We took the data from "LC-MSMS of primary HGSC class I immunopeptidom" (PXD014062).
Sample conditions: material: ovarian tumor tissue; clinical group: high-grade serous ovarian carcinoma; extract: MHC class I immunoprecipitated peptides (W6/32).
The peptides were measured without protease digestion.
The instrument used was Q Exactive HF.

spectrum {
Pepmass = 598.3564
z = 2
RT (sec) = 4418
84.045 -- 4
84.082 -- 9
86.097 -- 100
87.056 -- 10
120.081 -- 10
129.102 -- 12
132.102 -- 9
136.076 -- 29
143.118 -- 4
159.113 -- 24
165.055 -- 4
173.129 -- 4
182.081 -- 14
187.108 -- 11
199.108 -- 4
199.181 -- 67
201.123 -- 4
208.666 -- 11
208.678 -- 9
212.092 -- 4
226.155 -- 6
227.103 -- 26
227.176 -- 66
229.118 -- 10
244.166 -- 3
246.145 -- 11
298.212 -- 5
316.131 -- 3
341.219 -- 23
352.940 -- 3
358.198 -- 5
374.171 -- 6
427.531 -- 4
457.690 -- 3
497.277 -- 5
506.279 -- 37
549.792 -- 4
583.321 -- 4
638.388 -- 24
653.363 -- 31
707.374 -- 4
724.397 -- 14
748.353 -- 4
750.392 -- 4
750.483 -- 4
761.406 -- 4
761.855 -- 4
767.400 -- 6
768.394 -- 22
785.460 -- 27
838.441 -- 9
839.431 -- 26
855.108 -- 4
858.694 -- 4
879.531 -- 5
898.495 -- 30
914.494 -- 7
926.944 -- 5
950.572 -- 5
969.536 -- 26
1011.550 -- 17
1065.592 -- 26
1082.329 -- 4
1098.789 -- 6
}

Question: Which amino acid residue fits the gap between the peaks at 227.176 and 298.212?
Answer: A residue mass of 71.037, that of alanine (A), matches the observed gap of 71.036.

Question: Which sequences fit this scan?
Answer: LLAPKLNEANL (very high)

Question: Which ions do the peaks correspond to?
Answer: immonium L/I at 86.097; a(2) at 199.181; b(2) at 227.176; internal PKLNEA at 653.363; y(8) at 898.495; y(9) at 969.536; y(10)-17 at 1065.592; y(2) at 246.145; immonium N at 87.056; y(2)-17 at 229.118; y(1) at 132.102; immonium K-17 at 84.082; internal PK at 226.155; b(3) at 298.212; b(8) at 879.531; b(9) at 950.572; b(7) at 750.483; immonium E-18 at 84.045
Probable second peptide in the scan: SVPEFPLSPPK (2+), giving b(2) at 187.108; y(2) at 244.166; y(3) at 341.219; y(6) at 638.388; y(7) at 785.460; y(8) at 914.494; y(9) at 1011.550